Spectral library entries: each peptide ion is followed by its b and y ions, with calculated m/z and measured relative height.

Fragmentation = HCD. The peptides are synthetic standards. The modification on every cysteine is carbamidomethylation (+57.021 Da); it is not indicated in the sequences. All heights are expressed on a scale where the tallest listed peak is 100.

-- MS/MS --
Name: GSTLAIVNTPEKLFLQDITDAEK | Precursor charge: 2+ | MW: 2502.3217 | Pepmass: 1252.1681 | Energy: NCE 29
mass/charge I(rel)      Annotation
===================================
147.11      14          y(1)
246.11      10          b(3)
276.16      19          y(2)
347.19      62          y(3)
359.19      29          b(4)
430.23      100         b(5)
462.22      29          y(4)
543.31      52          b(6)
563.27      52          y(5)
642.38      29          b(7)
676.35      33          y(6)
791.38      29          y(7)
857.47      33          b(9)
919.44      24          y(8)
981.01      14          y(17)²⁺
1032.52     29          y(9)
1179.59     29          y(10)
1292.67     19          y(11)
1646.86     52          y(14)
1861.95     24          y(16)

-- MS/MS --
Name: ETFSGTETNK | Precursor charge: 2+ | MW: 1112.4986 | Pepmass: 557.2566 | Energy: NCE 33
mass/charge I(rel)      Annotation
===================================
147.11      13          y(1)
231.10      21          b(2)
261.16      19          y(2)
362.20      30          y(3)
442.21      3           y(8)²⁺
491.25      13          y(4)
592.29      16          y(5)
649.32      66          y(6)
736.35      100         y(7)
883.42      40          y(8)
984.46      3           y(9)

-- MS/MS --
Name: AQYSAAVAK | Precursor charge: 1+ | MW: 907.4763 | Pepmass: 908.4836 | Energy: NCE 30
mass/charge I(rel)      Annotation
===================================
147.11      8           y(1)
200.10      49          b(2)
218.15      32          y(2)
317.22      48          y(3)
363.17      25          b(3)
388.26      61          y(4)
450.20      19          b(4)
459.29      32          y(5)
521.24      42          b(5)
546.32      41          y(6)
592.27      100         b(6)
691.34      48          b(7)
709.39      42          y(7)
762.38      16          b(8)

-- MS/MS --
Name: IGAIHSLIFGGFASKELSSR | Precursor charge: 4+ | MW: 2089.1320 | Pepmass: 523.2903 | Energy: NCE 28
mass/charge I(rel)      Annotation
===================================
171.11      5           b(2)
349.18      2           y(3)
403.72      2           y(7)²⁺
429.22      5           y(12)³⁺
439.24      7           y(8)²⁺
462.27      5           y(4)
512.77      5           y(9)²⁺
541.29      10          y(10)²⁺
569.80      41          y(11)²⁺
579.31      24          y(16)³⁺
591.31      10          y(5)
617.00      5           y(17)³⁺
640.68      10          y(18)³⁺
643.33      49          y(12)²⁺
659.69      100         y(19)³⁺
692.41      17          b(7)
699.87      15          y(13)²⁺
719.40      5           y(6)
756.41      7           y(14)²⁺
799.93      15          y(15)²⁺
805.49      10          b(8)
806.44      7           y(7)
868.46      7           y(16)²⁺
877.47      5           y(8)

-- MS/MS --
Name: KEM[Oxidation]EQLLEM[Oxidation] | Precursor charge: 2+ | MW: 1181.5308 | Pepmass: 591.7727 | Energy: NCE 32
mass/charge I(rel)      Annotation
===================================
166.05      100         y(1)
258.14      2           b(2)
295.10      25          y(2)
331.64      3           b(5)²⁺
388.19      2           b(6)²⁺
408.18      7           y(3)
521.26      2           y(4)
534.22      6           b(4)
662.28      20          b(5)
775.37      39          b(6)
888.45      20          b(7)
1017.49     11          b(8)

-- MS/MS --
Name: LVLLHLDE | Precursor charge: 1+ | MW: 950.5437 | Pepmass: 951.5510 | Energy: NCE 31
mass/charge I(rel)      Annotation
===================================
213.16      35          b(2)
326.24      54          b(3)
439.33      17          b(4)
513.23      100         y(4)
576.39      78          b(5)
626.31      31          y(5)
689.47      39          b(6)
739.40      15          y(6)
804.50      21          b(7)

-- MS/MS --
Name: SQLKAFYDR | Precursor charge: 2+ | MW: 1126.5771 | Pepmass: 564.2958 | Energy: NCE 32
mass/charge I(rel)      Annotation
===================================
175.12      28          y(1)
216.10      100         b(2)
290.15      3           y(2)
329.18      12          b(3)
400.21      11          y(6)²⁺
453.21      9           y(3)
456.75      11          y(7)²⁺
520.78      3           y(8)²⁺
528.31      7           b(5)
600.28      30          y(4)
671.31      87          y(5)
675.38      2           b(6)
799.41      56          y(6)
912.49      45          y(7)
953.47      2           b(8)

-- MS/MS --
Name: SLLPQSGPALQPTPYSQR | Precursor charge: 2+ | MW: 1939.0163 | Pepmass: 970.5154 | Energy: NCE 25
mass/charge I(rel)      Annotation
===================================
201.12      4           b(2)
314.21      2           b(3)
390.21      2           y(3)
626.35      2           b(6)
650.33      7           y(5)
683.37      2           b(7)
813.92      100         y(15)²⁺
848.43      21          y(7)
870.46      14          y(16)²⁺
964.55      3           b(10)
976.48      10          y(8)
1089.57     3           y(9)
1092.60     5           b(11)
1257.66     8           y(11)
1290.71     2           b(13)
1314.68     7           y(12)
1401.71     7           y(13)
1529.77     1           y(14)
1626.82     8           y(15)